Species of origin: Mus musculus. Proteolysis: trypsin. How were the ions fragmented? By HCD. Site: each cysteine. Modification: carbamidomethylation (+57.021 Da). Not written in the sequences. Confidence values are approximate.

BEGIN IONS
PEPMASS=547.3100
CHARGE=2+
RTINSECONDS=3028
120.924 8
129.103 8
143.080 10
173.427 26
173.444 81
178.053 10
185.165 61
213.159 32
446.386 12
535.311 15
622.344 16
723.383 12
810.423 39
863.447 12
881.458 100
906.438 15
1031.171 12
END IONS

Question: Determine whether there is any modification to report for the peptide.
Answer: Negative.

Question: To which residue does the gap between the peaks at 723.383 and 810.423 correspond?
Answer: A residue mass of 87.032, that of serine (S), matches the observed gap of 87.040.

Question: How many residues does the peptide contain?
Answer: 11 residues.

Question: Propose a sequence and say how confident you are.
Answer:
#1 VLASTSTLSSK [confident, 99%]

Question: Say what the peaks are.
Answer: 881.46: y9; 185.17: a2; 810.42: y8; 213.16: b2; 622.34: y6; 535.31: y5; 723.38: y7; 863.45: y9-H2O; 129.10: y1-H2O

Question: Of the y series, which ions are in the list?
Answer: y5, y6, y7, y8 and y9.